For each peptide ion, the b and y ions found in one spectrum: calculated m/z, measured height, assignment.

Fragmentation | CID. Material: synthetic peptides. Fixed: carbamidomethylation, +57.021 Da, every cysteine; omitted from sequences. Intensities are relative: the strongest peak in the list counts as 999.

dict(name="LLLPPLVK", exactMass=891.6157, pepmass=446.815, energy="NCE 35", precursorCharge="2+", data=[(147.113, 30, "y1"), (227.175, 549, "b2"), (228.663, 70, "y4++"), (246.181, 10, "y2"), (277.189, 20, "y5++"), (333.731, 70, "y6++"), (340.259, 280, "b3"), (359.265, 20, "y3"), (390.273, 50, "y7++"), (437.312, 589, "b4"), (534.365, 20, "b5"), (553.371, 490, "y5"), (647.449, 80, "b6"), (666.455, 999, "y6"), (746.517, 40, "b7"), (779.539, 20, "y7")])

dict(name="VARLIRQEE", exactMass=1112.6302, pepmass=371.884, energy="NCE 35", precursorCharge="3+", data=[(148.060, 100, "y1"), (171.113, 30, "b2"), (277.103, 50, "y2"), (327.214, 30, "b3"), (355.245, 120, "b6++"), (405.162, 10, "y3"), (419.275, 140, "b7++"), (440.298, 30, "b4"), (472.270, 250, "y7++"), (483.796, 999, "b8++"), (507.788, 629, "y8++"), (561.263, 90, "y4")])

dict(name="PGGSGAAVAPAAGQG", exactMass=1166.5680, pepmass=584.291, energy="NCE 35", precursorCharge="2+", data=[(261.119, 20, "y3"), (332.156, 20, "y4"), (427.194, 40, "b6"), (498.231, 60, "b7"), (500.246, 679, "y6"), (571.283, 999, "y7"), (597.299, 979, "b8"), (668.336, 659, "b9"), (670.352, 50, "y8"), (741.389, 40, "y9"), (836.426, 60, "b11"), (907.463, 80, "b12"), (964.485, 30, "b13")])

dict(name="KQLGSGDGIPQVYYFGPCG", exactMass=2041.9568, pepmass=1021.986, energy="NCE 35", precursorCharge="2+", data=[(333.123, 60, "y3"), (390.144, 90, "y4"), (537.213, 110, "y5"), (686.347, 50, "b7"), (700.276, 130, "y6"), (743.368, 20, "b8"), (855.928, 40, "b16++"), (856.452, 889, "b9"), (863.339, 160, "y7"), (962.408, 40, "y8"), (984.470, 40, "b18++"), (1081.564, 60, "b11"), (1180.632, 250, "b12"), (1187.519, 999, "y10"), (1343.695, 220, "b13"), (1357.625, 30, "y12"), (1506.759, 150, "b14"), (1653.827, 190, "b15"), (1673.726, 10, "y16"), (1710.849, 90, "b16")])

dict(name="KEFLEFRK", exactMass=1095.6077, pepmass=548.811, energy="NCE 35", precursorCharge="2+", data=[(258.145, 40, "b2"), (405.213, 20, "b3"), (420.242, 80, "y6++"), (450.282, 230, "y3"), (475.758, 250, "b7++"), (484.764, 999, "y7++"), (518.297, 40, "b4"), (579.325, 120, "y4"), (647.340, 80, "b5"), (692.409, 120, "y5"), (839.477, 360, "y6"), (950.509, 50, "b7"), (968.520, 280, "y7")])

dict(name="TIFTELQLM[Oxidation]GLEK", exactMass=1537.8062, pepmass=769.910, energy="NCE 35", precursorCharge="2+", data=[(276.155, 80, "y2"), (362.207, 70, "b3"), (389.239, 30, "y3"), (446.261, 470, "y4"), (463.255, 60, "b4"), (538.786, 30, "y9++"), (589.310, 20, "y10++"), (592.298, 110, "b5"), (593.296, 370, "y5"), (662.844, 999, "y11++"), (705.382, 160, "b6"), (706.380, 470, "y6"), (719.387, 20, "y12++"), (833.440, 180, "b7"), (834.439, 430, "y7"), (946.524, 210, "b8"), (947.523, 579, "y8"), (1076.566, 260, "y9"), (1093.560, 310, "b9"), (1150.581, 60, "b10"), (1177.613, 280, "y10"), (1263.665, 180, "b11"), (1324.682, 280, "y11"), (1392.708, 180, "b12")])

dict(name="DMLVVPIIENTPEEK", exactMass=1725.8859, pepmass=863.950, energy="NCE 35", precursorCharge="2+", data=[(247.075, 20, "b2"), (360.159, 140, "b3"), (459.227, 260, "b4"), (502.251, 100, "y4"), (558.296, 290, "b5"), (585.306, 40, "y10++"), (603.298, 30, "y5"), (634.840, 90, "y11++"), (655.348, 20, "b6"), (684.374, 30, "y12++"), (717.341, 70, "y6"), (740.917, 30, "y13++"), (768.432, 50, "b7"), (806.437, 90, "y14++"), (846.384, 240, "y7"), (881.516, 40, "b8"), (959.468, 70, "y8"), (1010.559, 30, "b9"), (1072.552, 20, "y9"), (1124.602, 20, "b10"), (1169.605, 999, "y10"), (1225.650, 90, "b11"), (1268.673, 240, "y11"), (1367.742, 40, "y12"), (1580.788, 20, "b14")])